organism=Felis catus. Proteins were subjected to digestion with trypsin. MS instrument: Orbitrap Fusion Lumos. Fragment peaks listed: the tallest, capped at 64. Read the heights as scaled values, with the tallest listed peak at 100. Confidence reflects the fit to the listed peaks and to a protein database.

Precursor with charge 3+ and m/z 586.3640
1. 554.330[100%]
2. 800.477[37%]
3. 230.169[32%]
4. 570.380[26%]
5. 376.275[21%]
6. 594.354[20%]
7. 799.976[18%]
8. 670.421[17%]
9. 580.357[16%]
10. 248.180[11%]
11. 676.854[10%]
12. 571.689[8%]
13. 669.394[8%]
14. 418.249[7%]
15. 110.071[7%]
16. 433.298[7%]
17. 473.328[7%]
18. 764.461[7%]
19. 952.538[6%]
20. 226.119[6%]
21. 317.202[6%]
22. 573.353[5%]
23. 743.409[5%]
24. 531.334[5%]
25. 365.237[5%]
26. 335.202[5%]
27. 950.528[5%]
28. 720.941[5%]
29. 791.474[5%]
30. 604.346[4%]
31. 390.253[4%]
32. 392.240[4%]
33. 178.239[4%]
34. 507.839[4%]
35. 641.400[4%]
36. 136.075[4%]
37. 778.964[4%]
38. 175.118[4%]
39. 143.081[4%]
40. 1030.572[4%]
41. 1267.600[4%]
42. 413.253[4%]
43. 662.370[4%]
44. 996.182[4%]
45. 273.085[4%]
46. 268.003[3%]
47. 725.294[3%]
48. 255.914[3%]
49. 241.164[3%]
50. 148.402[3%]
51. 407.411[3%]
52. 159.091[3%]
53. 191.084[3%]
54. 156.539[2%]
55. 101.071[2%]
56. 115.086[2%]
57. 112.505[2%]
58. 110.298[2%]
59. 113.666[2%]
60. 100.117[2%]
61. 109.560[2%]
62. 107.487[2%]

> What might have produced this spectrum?
  [+229.1629]-STPVESK[+229.1629]PPK[+229.1629], probability 0.99

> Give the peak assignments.
ion	m/z
tag ion	230.169
y3	570.380
y1	376.275
b7 2+	594.354
y8 2+	670.421
precursor-H2O 3+	580.357
b2	418.249
y2	473.328
b1	317.202
b5	743.409
y9 2+	720.941
a2	390.253
y5 2+	507.839

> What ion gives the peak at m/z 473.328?
At m/z 473.328 the ion is y2, which denotes the last 2 residues (PK), charge 1+.

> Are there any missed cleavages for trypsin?
Missed sites: 0.

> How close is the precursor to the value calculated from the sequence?
The computed m/z is 586.3640; the error is therefore -0.1 ppm.

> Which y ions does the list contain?
y1, y2, y3, y5, y8 and y9.